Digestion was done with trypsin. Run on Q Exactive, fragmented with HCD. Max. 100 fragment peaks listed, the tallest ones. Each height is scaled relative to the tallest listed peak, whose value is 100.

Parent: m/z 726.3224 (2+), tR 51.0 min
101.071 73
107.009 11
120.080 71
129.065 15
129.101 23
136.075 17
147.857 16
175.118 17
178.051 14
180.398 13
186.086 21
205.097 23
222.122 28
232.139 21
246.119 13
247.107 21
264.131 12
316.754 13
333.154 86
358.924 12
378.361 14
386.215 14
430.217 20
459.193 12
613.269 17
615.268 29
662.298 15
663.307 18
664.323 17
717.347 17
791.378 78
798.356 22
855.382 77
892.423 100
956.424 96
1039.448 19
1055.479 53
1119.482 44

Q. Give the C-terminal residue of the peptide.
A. It is arginine (R).

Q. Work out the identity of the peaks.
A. 175.118 [y1] | 232.139 [y2] | 613.269 [y5] | 798.356 [y7] | 855.382 [y8] | 956.424 [y9] | 1119.482 [y10] | 205.097 [b2] | 333.154 [b3] | 386.215 [y4-CH4SO] | 791.378 [y8-CH4SO] | 892.423 [y9-CH4SO] | 615.268 [y11-H2O^2] | 129.065 [internal-GA] | 186.086 [internal-GQ] | 101.071 [Imm-Q] | 120.080 [Imm-F] | 136.075 [Imm-Y]

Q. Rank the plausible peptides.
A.
  FGQYTGANYM(ox)AGR (0.99)

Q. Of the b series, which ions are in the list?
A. b2 and b3.

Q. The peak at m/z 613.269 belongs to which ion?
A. m/z 613.269: y5, the last 5 residues (YMAGR), charge 1+.

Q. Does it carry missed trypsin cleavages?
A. Zero.

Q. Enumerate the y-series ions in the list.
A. y1, y2, y5, y7, y8, y9 and y10.